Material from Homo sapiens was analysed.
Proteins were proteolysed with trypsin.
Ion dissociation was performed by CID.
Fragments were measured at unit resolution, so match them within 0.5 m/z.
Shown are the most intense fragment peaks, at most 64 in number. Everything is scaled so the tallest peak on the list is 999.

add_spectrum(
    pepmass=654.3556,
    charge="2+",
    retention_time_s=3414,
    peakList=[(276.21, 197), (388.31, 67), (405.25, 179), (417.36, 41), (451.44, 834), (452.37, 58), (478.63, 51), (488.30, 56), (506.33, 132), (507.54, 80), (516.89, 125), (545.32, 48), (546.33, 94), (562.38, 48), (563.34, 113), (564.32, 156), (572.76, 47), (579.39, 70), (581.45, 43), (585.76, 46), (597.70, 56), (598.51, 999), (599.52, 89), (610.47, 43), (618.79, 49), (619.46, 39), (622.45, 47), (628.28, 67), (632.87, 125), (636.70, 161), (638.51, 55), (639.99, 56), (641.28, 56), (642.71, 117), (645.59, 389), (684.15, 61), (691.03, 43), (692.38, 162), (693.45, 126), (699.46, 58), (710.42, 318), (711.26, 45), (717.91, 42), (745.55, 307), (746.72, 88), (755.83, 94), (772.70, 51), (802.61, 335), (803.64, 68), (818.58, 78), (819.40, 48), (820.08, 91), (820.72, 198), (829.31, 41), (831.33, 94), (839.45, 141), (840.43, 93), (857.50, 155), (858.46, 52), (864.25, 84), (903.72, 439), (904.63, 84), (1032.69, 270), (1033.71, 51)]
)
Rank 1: FQETGFFK[+304.2071], probability 99%
PTMs: a TMTpro tag on K8 | Molecular formula: C57[13C]7H91N11[15N]2O16 | Calculated mass: 1306.6882 Da | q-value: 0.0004 | Source protein: STAM-binding protein (STAMBP, O95630) | Measured neutral mass: 1306.697 Da
Fragment ions: 276.21 -> b2 | 388.31 -> b3-NH3 | 405.25 -> b3 | 451.44 -> y1 | 488.30 -> b4-H2O | 506.33 -> b4 | 516.89 -> y6²⁺ | 545.32 -> b5-H2O | 546.33 -> b5-NH3 | 563.34 -> b5 | 598.51 -> y2 | 599.52 -> y2 isotope | 645.59 -> prec-H2O²⁺ | 692.38 -> b6-H2O | 710.42 -> b6 | 711.26 -> b6 isotope | 745.55 -> y3 | 746.72 -> y3 isotope | 802.61 -> y4 | 803.64 -> y4 isotope | 839.45 -> b7-H2O | 857.50 -> b7 | 858.46 -> b7 isotope | 903.72 -> y5 | 904.63 -> y5 isotope | 1032.69 -> y6 | 1033.71 -> y6 isotope